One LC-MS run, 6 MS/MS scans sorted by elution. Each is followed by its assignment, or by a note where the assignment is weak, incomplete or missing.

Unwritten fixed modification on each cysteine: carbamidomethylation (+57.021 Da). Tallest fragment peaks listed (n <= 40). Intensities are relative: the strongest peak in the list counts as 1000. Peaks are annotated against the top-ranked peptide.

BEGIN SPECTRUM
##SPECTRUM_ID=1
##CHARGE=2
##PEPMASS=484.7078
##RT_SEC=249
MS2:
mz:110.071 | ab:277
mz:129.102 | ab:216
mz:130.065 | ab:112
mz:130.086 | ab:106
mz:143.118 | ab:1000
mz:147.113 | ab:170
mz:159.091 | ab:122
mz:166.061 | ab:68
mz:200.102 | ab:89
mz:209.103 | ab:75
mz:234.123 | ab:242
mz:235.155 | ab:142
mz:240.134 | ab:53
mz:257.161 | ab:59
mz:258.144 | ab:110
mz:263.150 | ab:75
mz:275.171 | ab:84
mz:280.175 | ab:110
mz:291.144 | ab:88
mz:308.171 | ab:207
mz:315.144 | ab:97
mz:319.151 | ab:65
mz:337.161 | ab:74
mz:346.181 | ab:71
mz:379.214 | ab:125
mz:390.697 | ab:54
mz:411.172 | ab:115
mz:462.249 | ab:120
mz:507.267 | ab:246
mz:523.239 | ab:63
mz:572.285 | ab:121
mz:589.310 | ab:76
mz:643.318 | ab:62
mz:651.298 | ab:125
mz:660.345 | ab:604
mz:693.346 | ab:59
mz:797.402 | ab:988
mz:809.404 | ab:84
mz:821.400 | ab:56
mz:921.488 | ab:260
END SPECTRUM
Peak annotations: none made
Top candidate: no confident match

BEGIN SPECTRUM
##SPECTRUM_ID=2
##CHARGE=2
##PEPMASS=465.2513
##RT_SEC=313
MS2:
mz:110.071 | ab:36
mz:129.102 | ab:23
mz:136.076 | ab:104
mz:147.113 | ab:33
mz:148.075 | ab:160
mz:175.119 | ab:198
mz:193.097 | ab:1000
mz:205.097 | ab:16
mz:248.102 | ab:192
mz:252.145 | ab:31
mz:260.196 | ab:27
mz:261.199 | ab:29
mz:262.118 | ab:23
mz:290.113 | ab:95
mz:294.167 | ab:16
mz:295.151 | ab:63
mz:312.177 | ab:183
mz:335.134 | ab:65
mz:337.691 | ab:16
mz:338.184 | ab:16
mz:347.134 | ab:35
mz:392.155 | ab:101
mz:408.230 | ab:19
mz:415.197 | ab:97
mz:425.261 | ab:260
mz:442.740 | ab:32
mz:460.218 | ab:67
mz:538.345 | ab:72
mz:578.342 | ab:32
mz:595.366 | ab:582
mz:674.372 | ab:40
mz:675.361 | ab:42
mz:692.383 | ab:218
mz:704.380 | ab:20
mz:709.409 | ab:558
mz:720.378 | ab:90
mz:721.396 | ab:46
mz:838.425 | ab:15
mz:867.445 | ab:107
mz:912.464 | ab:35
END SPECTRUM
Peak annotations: none made
Top candidate: none found

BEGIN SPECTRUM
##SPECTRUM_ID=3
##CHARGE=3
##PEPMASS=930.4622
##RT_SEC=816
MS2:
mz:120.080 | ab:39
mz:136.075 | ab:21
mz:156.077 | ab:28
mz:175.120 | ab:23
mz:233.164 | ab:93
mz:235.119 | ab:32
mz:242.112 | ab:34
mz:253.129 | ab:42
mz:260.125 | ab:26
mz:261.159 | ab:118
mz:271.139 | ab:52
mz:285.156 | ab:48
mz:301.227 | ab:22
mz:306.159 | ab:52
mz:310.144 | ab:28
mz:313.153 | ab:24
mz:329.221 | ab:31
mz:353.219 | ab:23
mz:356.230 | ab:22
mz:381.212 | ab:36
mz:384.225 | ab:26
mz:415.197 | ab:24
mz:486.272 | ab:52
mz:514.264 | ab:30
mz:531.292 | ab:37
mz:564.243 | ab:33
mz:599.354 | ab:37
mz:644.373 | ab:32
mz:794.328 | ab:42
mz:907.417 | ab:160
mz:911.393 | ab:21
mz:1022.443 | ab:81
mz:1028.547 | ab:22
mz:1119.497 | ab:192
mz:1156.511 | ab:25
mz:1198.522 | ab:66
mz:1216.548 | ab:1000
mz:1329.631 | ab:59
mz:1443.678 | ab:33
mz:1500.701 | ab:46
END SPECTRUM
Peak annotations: none made
Top candidate: unidentified

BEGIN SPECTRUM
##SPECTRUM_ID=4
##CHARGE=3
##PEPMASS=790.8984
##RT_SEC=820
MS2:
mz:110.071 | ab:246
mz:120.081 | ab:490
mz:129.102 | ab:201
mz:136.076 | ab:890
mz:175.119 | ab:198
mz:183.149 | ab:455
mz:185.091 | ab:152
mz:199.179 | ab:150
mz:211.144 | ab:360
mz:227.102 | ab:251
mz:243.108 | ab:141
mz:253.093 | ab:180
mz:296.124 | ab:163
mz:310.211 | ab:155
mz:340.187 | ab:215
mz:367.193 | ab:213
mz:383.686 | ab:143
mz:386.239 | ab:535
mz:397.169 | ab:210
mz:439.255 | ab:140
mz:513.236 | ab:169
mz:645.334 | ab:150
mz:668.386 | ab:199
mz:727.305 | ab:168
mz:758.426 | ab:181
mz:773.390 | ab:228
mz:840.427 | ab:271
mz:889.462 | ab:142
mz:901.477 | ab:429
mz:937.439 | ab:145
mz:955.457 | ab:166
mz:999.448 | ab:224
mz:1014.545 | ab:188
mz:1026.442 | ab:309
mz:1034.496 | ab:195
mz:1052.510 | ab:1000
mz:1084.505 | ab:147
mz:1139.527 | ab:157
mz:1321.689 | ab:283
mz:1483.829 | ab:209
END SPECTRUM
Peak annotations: none made
Top candidate: unassigned

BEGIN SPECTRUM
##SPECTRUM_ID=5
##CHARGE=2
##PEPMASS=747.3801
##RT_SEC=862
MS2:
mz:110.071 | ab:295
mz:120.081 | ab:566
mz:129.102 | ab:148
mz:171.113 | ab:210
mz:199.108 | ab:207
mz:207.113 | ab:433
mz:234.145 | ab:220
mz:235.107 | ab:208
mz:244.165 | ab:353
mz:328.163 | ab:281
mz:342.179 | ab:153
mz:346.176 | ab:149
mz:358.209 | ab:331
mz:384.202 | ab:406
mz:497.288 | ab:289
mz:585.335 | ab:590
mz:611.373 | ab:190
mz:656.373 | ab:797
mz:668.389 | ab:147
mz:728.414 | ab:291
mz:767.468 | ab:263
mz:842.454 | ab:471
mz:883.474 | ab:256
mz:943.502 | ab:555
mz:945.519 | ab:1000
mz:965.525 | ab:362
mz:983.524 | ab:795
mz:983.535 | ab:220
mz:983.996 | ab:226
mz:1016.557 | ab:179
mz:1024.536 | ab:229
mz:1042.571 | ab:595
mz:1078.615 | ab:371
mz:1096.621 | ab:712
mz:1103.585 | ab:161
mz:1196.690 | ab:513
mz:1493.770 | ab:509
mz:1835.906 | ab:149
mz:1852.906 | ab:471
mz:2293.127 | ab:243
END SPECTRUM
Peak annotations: none made
Top candidate: no peptide assigned

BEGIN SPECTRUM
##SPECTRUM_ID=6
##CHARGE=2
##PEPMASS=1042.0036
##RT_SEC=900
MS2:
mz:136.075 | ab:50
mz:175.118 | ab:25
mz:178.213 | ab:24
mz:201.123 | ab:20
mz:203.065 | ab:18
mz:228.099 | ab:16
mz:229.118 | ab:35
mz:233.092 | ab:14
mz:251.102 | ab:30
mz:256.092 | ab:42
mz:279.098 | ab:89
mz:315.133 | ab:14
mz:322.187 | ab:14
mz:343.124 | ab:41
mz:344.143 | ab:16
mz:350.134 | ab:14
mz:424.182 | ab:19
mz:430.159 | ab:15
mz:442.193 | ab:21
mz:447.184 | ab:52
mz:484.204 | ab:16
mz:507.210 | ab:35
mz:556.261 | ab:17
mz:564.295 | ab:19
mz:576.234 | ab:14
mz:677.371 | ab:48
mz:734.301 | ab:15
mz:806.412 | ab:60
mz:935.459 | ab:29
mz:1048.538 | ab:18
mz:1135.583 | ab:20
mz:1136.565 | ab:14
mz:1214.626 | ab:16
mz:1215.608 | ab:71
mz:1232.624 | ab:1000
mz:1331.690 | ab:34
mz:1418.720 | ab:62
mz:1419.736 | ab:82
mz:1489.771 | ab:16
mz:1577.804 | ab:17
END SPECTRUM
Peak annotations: none made
Top candidate: none found

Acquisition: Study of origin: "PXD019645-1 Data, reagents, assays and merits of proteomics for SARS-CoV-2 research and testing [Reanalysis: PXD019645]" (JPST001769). The digest was prepared with trypsin. Measurements were performed with Orbitrap Fusion Lumos as the instrument.